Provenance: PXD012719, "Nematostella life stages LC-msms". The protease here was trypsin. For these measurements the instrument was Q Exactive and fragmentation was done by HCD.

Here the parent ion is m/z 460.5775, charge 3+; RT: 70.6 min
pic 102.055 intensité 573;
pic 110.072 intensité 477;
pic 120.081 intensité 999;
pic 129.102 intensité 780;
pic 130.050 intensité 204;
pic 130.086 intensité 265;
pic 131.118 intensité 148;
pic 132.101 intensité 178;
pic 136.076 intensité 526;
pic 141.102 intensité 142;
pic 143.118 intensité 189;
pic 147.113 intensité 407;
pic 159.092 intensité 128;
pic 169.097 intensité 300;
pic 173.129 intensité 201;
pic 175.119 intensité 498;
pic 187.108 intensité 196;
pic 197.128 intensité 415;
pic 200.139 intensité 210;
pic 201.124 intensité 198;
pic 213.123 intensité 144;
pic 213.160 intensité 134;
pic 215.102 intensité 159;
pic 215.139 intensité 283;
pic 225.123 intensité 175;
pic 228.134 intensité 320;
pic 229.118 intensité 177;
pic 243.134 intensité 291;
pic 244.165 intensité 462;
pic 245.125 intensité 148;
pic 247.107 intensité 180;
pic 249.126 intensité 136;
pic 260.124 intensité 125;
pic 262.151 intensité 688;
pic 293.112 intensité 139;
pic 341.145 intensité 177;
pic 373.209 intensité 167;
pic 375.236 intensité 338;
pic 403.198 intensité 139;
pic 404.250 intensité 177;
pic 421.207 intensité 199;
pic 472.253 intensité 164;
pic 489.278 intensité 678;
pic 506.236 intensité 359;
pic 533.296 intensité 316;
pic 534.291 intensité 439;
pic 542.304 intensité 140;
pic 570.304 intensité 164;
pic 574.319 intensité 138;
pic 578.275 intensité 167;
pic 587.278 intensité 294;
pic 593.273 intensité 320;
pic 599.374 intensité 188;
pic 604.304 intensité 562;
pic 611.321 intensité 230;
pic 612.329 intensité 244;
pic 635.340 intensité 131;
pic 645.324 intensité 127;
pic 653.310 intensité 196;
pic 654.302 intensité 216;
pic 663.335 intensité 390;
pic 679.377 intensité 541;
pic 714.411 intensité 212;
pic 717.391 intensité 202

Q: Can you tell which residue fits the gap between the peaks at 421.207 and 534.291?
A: Delta = 113.084; match: leucine or isoleucine (L/I) (residue mass 113.084).

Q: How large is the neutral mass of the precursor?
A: 1378.711 Da, from (m/z − 1.00728) × 3.

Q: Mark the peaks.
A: 175.119: y1, 262.151: y2, 375.236: y3, 489.278: y4, 604.304: y5, 717.391: y6, 421.207: b3, 534.291: b4, 663.335: b5, 245.125: y2-NH3, 472.253: y4-NH3, 587.278: y5-NH3, 403.198: b3-H2O, 645.324: b5-H2O, 635.340: a5, 102.055: Imm-E, 136.076: Imm-Y

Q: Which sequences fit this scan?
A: KYEIELDNLSR - 99%

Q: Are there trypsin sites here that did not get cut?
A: No cut occurred after K1, so the count is 1.

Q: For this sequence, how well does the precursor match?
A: Referenced to the computed m/z of 460.5770, the error is +1.0 ppm.

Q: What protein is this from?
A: Protein kinase domain-containing protein (NEMVEDRAFT_v1g82599, A7RIM4), residues 593 to 603.